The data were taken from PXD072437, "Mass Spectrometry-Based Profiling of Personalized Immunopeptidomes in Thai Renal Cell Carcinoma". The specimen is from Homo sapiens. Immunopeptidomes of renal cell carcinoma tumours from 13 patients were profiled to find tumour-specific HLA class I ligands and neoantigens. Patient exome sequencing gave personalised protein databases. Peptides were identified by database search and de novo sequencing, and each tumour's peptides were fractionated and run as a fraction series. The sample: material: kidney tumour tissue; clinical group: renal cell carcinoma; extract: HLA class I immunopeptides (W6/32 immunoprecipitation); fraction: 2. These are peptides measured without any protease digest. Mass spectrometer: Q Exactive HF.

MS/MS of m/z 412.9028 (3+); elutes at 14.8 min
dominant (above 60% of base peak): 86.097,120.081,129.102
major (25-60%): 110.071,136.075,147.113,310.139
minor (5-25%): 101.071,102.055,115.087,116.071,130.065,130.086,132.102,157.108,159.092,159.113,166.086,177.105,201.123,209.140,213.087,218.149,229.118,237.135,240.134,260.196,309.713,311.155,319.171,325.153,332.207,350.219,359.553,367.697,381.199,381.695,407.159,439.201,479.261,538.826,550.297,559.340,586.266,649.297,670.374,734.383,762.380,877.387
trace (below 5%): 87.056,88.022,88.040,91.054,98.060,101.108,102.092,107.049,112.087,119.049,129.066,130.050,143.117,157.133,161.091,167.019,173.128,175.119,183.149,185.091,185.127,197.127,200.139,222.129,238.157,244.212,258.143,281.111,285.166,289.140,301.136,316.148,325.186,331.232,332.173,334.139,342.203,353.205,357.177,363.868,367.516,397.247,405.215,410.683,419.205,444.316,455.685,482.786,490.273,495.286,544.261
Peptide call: HVLEAQDLIAK
Certainty: very strong
Also possible: nothing close
Modified residues: none; Monoisotopic mass: 1235.6874 Da; Precursor mass error: -0.7 ppm; Matched intensity: 43%; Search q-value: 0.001; Protein match: Extended synaptotagmin-1 (ESYT1, Q9BSJ8); Organism: Homo sapiens; Order not shown by the fragments: H1-V2
Ion assignments:
86.097  immonium L/I
88.040  immonium D
101.071  immonium Q
101.108  immonium K
102.055  immonium E
110.071  immonium H
129.102  y1-H2O
130.086  y1-NH3
147.113  y1
200.139  y2-H2O
201.123  y2-NH3
209.140  a2
218.149  y2
237.135  b2
240.134  b4^2+
331.232  y3
332.207  b3-H2O
342.203  internal VLE
350.219  b3
357.177  internal QDL
444.316  y4
479.261  b4
550.297  b5
559.340  y5
670.374  y6-NH3